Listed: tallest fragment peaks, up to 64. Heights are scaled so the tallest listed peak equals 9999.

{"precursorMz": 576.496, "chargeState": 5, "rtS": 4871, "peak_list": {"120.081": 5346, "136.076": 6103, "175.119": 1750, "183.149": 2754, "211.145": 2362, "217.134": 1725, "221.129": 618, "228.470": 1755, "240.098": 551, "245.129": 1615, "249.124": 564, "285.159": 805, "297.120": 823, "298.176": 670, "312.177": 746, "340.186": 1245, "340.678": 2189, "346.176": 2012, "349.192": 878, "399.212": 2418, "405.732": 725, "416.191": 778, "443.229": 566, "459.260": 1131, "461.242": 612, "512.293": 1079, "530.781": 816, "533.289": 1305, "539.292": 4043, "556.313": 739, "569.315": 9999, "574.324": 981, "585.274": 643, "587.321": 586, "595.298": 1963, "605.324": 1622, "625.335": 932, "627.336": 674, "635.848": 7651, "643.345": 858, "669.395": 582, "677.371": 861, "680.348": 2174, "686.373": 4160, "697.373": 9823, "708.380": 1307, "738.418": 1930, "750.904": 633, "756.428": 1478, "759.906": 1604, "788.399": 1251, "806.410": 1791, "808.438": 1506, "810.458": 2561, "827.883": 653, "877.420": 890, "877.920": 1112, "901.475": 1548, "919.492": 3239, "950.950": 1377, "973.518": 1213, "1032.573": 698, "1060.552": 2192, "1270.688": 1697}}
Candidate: RKENGWYDEEHPLVFLFLGSSGIGK
Est. probability: 60%
Next best: something else (confidence 40%)
Precursor neutral mass: 2877.444 Da
Peak identities:
120.081  F immonium
136.076  Y immonium
585.274  b_14(3+)
605.324  y_7
669.395  y_13(2+)
827.883  b_13(2+)
877.420  b_14(2+)
877.920  b_14(2+) M+1
950.950  b_15(2+)
Probable second peptide in the scan: LPFTPLSYIQGLSHR/3 at m/z 576.99, with y_1 175.119, b_2 211.145, y_2 312.177, y_3 399.212, b_4 459.260, y_4 512.293, b_5 556.313, y_5 569.315, y_6 697.373, b_7 756.428, y_7 810.458, b_8 919.492, y_8 973.518, b_9 1032.573, y_9 1060.552, y_11 1270.688

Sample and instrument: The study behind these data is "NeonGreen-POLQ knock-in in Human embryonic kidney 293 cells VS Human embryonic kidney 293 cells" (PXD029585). Sample species: Homo sapiens. Conditions of this sample: strain: HEK-293T; material: nuclear extract; extract: mNeonGreen-Trap immunoprecipitation. Proteolysis: trypsin. Mass spectrometer Orbitrap Exploris 480, fragmentation HCD.